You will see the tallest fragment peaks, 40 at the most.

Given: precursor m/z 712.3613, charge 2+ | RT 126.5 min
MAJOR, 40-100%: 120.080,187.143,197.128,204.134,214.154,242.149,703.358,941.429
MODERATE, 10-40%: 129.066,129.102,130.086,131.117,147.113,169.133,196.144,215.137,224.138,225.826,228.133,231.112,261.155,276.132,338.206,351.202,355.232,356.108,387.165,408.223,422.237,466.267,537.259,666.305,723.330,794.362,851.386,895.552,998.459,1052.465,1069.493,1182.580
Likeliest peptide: QLLQFQEDAFGK (very strong)
PTMs: none
Chemical formula: C65H98N16O20
Precursor mass error: -4.4 ppm
Backbone bonds with an ion: 10 of 11
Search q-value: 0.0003
From protein: SWI/SNF complex subunit SMARCC1 (SMARCC1, Q92922)
Organism: Homo sapiens
Order not shown by the fragments: Q1-L2
Peak assignments: 120.08 -> imm. F; 703.36 -> parent-H2O++; 242.15 -> b(2); 214.15 -> a(2); 204.13 -> y(2); 941.43 -> y(8); 1182.58 -> y(10); 355.23 -> b(3); 129.10 -> y(1)-H2O; 1069.49 -> y(9); 351.20 -> y(3); 794.36 -> y(7); 666.31 -> y(6); 276.13 -> internal QF; 224.14 -> b(2)-H2O; 147.11 -> y(1); 338.21 -> b(3)-NH3; 422.24 -> y(4); 130.09 -> y(1)-NH3; 1052.47 -> y(9)-NH3; 466.27 -> b(4)-NH3; 537.26 -> y(5)

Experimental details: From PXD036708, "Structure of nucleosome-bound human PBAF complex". Sample: Homo sapiens. Experimental condition: strain: Expi293F; material: purified recombinant PBAF complex bound to acetylated nucleosome; treatment: DSS cross-linking with ADP-BeF3. Proteolysis was carried out with trypsin. Setup: Q Exactive, HCD.